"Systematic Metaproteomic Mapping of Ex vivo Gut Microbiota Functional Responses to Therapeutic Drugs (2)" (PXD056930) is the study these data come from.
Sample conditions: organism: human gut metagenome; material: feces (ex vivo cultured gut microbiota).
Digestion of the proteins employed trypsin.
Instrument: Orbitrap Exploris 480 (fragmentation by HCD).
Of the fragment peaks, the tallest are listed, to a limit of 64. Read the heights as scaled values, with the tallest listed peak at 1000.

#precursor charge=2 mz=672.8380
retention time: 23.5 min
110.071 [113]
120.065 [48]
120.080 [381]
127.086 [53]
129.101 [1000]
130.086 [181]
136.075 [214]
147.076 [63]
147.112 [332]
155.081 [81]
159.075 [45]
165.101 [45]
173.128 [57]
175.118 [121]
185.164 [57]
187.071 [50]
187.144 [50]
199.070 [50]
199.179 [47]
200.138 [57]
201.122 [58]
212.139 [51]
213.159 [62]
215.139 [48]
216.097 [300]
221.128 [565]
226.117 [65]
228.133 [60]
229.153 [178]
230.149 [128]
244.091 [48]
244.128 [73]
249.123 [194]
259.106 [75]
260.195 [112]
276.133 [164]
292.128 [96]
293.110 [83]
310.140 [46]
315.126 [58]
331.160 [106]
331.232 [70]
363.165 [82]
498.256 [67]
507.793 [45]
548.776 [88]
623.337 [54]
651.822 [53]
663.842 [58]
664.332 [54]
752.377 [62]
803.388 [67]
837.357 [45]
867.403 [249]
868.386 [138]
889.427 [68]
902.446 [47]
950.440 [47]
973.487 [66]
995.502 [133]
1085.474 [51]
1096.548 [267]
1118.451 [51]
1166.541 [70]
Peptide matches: {"TFTKDEYEALK": 0.99}
Calculated mass: 1343.6609 Da
Intensity explained: 58%
Cleavages seen: 8 of 10
Order not shown by the fragments: T1-F2, Y7-E8
Peak identities:
110.071 [113] = none
120.065 [48] = none
120.080 [381] = F immonium
127.086 [53] = none
129.101 [1000] = y1-H2O
130.086 [181] = y1-NH3
136.075 [214] = Y immonium
147.076 [63] = none
147.112 [332] = y1
155.081 [81] = none
159.075 [45] = none
165.101 [45] = none
173.128 [57] = none
175.118 [121] = none
185.164 [57] = none
187.071 [50] = none
187.144 [50] = none
199.070 [50] = none
199.179 [47] = none
200.138 [57] = none
201.122 [58] = none
212.139 [51] = TK-H2O internal
213.159 [62] = none
215.139 [48] = none
216.097 [300] = none
221.128 [565] = a2
226.117 [65] = none
228.133 [60] = none
229.153 [178] = none
230.149 [128] = TK internal
244.091 [48] = none
244.128 [73] = KD internal
249.123 [194] = b2
259.106 [75] = none
260.195 [112] = y2
276.133 [164] = none
292.128 [96] = none
293.110 [83] = EY internal
310.140 [46] = none
315.126 [58] = none
331.160 [106] = none
331.232 [70] = y3
363.165 [82] = none
498.256 [67] = y8++
507.793 [45] = none
548.776 [88] = y9++
623.337 [54] = y5
651.822 [53] = none
663.842 [58] = none
664.332 [54] = none
752.377 [62] = y6
803.388 [67] = none
837.357 [45] = none
867.403 [249] = y7
868.386 [138] = none
889.427 [68] = none
902.446 [47] = none
950.440 [47] = none
973.487 [66] = none
995.502 [133] = y8
1085.474 [51] = b9
1096.548 [267] = y9
1118.451 [51] = none
1166.541 [70] = none